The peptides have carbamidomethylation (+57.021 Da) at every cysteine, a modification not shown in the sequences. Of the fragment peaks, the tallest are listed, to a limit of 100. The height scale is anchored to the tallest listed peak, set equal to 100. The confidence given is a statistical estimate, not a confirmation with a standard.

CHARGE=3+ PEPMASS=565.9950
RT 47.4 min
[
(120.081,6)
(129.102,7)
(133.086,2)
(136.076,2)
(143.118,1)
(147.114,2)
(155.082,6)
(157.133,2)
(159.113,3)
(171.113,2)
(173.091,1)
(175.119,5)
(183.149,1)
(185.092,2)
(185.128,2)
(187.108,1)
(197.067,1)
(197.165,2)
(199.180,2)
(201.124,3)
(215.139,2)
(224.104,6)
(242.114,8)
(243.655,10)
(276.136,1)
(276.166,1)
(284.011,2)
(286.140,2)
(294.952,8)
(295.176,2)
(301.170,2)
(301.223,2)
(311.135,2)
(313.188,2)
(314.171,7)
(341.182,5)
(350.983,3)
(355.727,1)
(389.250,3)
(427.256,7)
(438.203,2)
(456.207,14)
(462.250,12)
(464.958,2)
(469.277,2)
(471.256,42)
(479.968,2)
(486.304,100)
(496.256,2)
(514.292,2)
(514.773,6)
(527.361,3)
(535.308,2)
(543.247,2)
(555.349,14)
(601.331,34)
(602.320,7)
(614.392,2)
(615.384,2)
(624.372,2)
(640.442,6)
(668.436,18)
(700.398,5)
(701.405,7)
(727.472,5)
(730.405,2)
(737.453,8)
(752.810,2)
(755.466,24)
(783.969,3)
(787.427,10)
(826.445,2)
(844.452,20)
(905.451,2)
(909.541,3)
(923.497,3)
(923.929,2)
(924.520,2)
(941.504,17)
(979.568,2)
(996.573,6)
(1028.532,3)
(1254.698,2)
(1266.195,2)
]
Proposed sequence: KIAELLSPGSVDPLTR (confident)
Modifications: none; Cleavages seen: 12 of 15; Source protein: Serpin B6 (SERPINB6, P35237); Taxon: Homo sapiens; Observed mass: 1694.963 Da; Order not shown by the fragments: K1-E4
Marked peaks:
int PG 155.08
int IA-CO 157.13
int SV-CO 159.11
y1 175.12
int SP 185.09
int IA 185.13
int SV 187.11
int LS 201.12
int LT 215.14
int SPG-H2O 224.10
int SPG 242.11
y4++ 243.66
y2 276.17
y5++ 301.17
int IAE 314.17
int PGSV 341.18
y3 389.25
int IAEL 427.26
int PGSVD 456.21
y9-H2O++ 462.25
y4-NH3 469.28
y9++ 471.26
y4 486.30
y10++ 514.77
b5 555.35
y5 601.33
a6 640.44
b6 668.44
y6 700.40
a7 727.47
b7-H2O 737.45
b7 755.47
y7 787.43
y8-H2O 826.45
y8 844.45
b9 909.54
y9-H2O 923.50
y9 941.50
b10 996.57
y10 1028.53
y12 1254.70

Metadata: The analysed material came from Homo sapiens. These are HCD spectra.